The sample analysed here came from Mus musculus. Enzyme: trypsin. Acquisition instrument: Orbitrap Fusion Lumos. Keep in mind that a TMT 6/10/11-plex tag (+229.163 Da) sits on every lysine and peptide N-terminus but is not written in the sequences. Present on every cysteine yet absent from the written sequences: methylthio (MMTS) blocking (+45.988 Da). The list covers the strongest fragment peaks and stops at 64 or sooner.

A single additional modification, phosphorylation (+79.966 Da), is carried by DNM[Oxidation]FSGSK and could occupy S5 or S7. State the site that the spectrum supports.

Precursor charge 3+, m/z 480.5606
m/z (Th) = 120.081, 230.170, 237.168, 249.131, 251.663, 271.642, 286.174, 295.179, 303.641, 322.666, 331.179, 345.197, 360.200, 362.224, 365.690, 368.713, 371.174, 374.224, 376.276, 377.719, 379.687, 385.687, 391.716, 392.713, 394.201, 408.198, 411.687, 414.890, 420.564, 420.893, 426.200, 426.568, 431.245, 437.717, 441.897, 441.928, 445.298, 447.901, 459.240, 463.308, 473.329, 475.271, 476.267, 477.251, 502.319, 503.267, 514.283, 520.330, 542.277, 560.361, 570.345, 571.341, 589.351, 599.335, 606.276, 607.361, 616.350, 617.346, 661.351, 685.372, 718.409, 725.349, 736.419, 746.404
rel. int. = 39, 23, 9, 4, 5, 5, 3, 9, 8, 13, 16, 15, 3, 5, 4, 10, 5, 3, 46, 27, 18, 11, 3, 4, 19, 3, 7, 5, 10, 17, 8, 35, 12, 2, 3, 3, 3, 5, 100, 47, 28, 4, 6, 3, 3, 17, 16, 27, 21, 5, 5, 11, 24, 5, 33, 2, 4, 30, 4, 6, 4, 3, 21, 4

DNM[Oxidation]FS[Phospho]GSK, modified at S5. S5, not S7, is consistent with y2 at 463.308 and y3 at 520.330.

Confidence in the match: 0.99
Identified fragments:
m/z 120.081: F immonium
m/z 230.170: intact tag
m/z 251.663: y3-18^2
m/z 295.179: y4-98^2
m/z 345.197: b1
m/z 368.713: y5-98^2
m/z 376.276: y1
m/z 431.245: a2
m/z 445.298: y2-18
m/z 447.901: precursor-98^3
m/z 459.240: b2
m/z 463.308: y2
m/z 502.319: y3-18
m/z 520.330: y3
m/z 542.277: b3-64
m/z 589.351: y4-98
m/z 606.276: b3
m/z 736.419: y5-98